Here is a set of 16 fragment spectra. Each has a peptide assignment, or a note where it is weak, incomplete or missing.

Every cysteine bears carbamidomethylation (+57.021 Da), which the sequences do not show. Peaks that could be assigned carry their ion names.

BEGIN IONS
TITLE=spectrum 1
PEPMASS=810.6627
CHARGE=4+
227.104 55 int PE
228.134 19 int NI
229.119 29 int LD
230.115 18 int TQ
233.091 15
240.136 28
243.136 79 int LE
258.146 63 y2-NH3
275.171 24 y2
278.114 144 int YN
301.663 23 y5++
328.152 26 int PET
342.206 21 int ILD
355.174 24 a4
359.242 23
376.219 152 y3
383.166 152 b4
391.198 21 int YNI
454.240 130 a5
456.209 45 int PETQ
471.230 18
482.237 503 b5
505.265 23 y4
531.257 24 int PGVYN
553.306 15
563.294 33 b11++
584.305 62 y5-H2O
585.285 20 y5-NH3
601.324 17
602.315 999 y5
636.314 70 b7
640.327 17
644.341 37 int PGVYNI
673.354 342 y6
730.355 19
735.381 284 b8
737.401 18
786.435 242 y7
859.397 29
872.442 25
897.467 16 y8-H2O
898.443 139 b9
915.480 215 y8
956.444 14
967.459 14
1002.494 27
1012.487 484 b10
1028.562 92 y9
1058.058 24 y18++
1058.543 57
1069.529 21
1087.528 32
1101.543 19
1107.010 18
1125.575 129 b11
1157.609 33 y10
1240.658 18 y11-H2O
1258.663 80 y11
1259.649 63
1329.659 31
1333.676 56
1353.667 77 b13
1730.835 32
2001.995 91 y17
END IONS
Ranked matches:
  ASSHVPGVYNILDLEEEKTEIELAPETQK (99%)

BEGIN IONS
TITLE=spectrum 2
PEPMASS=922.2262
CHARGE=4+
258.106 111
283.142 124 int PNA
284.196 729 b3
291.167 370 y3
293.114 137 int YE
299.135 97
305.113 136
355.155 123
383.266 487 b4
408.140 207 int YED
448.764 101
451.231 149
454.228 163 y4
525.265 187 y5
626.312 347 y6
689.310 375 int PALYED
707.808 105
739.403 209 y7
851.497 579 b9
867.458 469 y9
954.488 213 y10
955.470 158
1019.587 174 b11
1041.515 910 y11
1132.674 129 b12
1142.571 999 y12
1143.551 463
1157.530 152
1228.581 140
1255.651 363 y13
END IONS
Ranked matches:
  VAIVPNASVPALYEDALVYETGSAITSSGALTAYSGK (90%)

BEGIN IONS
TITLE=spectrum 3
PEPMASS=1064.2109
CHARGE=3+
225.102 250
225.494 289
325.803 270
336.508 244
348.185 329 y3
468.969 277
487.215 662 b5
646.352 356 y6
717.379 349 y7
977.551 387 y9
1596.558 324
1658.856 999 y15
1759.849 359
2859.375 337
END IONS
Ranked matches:
  [+42.0106]-ASTNAQAGSNNLFLTPQQQSLLFAALNSNK (60%)

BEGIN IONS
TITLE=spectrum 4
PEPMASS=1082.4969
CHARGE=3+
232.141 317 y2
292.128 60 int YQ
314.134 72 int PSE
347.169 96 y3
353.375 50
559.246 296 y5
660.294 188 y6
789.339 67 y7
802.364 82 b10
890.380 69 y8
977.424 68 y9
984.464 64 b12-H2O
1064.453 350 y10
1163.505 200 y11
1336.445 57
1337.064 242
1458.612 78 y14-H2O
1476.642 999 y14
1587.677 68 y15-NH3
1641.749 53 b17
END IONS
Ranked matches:
  GSGASNSAAVSILESFYQPSEVSSTETPDDGR (90%)

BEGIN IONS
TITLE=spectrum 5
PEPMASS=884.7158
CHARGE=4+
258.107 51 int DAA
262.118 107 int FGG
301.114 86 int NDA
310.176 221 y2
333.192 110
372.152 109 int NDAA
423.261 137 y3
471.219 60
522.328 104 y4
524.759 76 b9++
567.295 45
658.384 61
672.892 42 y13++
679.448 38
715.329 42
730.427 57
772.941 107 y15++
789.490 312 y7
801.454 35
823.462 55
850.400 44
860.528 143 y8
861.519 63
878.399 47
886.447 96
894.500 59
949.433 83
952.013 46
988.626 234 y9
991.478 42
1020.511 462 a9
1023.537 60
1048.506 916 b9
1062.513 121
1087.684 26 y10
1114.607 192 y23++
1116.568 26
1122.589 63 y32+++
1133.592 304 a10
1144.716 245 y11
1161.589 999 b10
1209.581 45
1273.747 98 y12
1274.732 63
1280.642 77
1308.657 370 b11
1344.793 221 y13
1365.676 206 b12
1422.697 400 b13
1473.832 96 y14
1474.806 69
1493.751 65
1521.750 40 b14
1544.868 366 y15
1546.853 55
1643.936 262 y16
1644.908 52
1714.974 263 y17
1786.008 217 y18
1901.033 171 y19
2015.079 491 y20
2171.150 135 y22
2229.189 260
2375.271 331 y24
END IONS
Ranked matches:
  VAESLRDNYLFGGVNDAAVAEAEGVKAPAVVLYK (99%)

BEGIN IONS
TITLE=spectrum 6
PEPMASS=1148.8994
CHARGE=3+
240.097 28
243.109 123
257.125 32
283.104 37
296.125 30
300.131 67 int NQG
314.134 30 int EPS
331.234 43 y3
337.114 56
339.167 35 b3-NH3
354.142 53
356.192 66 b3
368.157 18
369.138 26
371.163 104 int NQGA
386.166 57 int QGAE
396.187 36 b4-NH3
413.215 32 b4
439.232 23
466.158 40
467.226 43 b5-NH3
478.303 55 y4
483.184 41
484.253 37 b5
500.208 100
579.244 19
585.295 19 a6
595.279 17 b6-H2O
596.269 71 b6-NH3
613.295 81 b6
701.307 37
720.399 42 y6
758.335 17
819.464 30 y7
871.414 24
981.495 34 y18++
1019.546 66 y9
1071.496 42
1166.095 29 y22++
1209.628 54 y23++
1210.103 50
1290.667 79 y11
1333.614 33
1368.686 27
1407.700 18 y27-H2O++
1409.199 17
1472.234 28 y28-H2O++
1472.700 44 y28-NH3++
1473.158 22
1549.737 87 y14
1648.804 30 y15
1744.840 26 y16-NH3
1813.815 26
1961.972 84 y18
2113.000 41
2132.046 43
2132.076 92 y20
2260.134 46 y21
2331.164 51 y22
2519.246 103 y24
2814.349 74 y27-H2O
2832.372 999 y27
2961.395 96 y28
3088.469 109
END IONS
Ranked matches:
  INQGAEPSETSAQGIAEIVSGDRDAEVNQFLAK (99%)

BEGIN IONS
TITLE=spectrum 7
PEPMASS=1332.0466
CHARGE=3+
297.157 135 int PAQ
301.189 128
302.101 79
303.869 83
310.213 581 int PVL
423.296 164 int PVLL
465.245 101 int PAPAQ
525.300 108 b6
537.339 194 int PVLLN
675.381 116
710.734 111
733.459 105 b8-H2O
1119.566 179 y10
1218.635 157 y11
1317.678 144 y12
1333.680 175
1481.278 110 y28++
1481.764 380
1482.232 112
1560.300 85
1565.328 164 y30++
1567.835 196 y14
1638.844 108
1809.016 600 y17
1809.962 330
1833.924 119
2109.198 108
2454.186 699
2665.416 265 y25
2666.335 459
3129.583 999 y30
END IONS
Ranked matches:
  TAGVPVLLNPAPAQPLPAEAYDGLAHLVVNETEASILSR (60%)

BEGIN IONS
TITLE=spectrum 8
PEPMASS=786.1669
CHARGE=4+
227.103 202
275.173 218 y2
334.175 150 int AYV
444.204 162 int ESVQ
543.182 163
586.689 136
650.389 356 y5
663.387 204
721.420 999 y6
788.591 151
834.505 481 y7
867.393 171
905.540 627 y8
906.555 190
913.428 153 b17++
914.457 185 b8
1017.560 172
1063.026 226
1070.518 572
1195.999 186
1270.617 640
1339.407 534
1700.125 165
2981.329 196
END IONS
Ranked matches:
  RVSEALEEVATEHGTESVQAIALAYVLQK (90%)

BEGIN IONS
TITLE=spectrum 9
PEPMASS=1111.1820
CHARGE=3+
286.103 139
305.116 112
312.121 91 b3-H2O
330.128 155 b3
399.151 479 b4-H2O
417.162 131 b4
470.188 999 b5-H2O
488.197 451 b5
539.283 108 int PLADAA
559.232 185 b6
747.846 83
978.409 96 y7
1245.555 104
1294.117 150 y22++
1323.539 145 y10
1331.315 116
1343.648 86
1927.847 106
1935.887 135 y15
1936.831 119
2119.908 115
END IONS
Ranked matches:
  [+42.0106]-ASESAAWPLADAALEQELLDMVQQCSHYR (90%)

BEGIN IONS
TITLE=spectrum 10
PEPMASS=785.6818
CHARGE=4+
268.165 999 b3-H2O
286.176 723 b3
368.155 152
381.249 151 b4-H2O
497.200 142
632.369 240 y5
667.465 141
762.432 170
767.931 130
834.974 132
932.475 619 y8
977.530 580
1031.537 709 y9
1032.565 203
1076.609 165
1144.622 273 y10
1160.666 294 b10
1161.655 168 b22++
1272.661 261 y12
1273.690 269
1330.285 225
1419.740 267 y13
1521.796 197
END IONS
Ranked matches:
  ALTLPFRTFLVTSTATFGAIVNADRESIK (90%)

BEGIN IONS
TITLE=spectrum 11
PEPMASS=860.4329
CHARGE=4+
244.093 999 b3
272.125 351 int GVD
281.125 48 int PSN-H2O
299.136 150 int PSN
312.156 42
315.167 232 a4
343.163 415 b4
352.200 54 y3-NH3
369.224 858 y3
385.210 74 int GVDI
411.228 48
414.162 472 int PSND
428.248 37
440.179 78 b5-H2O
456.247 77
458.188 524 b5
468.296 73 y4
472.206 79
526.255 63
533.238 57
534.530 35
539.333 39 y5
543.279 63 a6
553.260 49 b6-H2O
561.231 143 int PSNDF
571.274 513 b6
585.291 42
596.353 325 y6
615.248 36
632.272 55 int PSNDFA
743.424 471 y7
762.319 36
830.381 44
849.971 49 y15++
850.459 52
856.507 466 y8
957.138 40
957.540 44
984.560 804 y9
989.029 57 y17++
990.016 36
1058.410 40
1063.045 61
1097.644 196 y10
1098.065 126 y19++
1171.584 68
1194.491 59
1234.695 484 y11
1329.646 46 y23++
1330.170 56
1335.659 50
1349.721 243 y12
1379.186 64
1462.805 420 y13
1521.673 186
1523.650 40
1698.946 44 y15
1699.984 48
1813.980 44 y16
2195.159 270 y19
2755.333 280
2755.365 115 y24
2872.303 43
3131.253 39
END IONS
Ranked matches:
  DAGVDIIPSNDFAFYDHVLDHIQLFGAVPPR (99%)

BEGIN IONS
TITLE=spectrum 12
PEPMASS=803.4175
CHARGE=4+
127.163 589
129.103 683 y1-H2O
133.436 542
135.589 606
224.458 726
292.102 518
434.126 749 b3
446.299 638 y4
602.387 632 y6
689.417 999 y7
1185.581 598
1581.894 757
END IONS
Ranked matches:
  [+42.0106]-M[+15.9949]DEIAKEYDVIVLGTGLTECILSGVLSVK (60%)

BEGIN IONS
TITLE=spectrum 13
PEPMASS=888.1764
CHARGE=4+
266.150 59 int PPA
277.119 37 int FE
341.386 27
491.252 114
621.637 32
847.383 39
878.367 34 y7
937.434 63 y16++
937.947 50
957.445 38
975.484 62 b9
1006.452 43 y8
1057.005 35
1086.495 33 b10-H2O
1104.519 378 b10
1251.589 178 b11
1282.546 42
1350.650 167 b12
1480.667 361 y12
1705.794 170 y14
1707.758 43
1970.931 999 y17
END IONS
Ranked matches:
  [+42.0106]-SKPTGVESFEFVQTPPAPQPTFEKEEECGVR (90%)

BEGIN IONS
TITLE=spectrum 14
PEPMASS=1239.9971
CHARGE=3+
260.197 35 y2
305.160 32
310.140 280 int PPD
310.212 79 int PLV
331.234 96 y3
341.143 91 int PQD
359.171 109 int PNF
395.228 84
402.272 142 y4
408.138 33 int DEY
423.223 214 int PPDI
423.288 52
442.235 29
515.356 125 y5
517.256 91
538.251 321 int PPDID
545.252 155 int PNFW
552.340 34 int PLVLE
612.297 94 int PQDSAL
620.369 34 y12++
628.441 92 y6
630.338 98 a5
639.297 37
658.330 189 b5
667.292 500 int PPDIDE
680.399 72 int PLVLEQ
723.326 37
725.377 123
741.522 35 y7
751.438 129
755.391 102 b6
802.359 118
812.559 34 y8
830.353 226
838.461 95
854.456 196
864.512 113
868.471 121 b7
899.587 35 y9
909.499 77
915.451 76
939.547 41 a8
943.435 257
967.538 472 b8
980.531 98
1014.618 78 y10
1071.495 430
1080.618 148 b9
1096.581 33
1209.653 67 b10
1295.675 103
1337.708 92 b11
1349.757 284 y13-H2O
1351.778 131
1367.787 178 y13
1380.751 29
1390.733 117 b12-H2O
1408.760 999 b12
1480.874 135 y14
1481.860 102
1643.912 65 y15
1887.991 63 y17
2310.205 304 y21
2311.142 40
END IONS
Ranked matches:
  IPNFWPLVLEQAPPDIDEYIQPQDSALLLAALK (99%)

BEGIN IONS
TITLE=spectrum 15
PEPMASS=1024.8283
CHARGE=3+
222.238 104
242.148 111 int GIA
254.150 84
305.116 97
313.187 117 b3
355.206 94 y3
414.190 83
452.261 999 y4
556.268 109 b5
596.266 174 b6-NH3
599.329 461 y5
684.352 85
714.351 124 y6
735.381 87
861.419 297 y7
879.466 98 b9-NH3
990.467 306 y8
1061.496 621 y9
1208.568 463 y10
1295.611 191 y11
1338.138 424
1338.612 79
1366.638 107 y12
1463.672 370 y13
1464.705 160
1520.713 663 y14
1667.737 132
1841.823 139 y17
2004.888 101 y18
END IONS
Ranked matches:
  LAQNEGIAVTAYSSFGPASFAEFDFPHAK (99%)

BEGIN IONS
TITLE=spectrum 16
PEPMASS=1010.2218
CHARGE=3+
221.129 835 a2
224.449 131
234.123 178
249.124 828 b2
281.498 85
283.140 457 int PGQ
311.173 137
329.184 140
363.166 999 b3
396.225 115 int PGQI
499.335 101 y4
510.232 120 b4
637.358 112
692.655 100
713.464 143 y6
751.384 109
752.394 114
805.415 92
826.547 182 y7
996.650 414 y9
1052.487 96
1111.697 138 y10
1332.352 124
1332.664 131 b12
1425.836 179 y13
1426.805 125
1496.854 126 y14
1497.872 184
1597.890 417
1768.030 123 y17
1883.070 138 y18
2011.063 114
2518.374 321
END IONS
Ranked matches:
  TFNFPGQILQDAVTASLNDGILTIRVPK (90%)

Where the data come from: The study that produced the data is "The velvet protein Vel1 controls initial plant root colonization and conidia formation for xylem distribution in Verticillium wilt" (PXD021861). Source species: Verticillium dahliae JR2. The study characterises the four velvet proteins of the plant-pathogenic fungus Verticillium dahliae (Vel1, Vel2, Vel3, Vos1) in development, secondary metabolism and tomato infection. For the proteomics part, GFP-tagged velvet proteins were affinity-purified from vegetative mycelium with GFP-Trap beads and compared with free GFP and wild-type controls to find interaction partners. The peptides come from proteins digested with trypsin. What were the spectra measured on? Q Exactive HF. Fragments with a clear isotope pattern were recalculated as singly charged ions.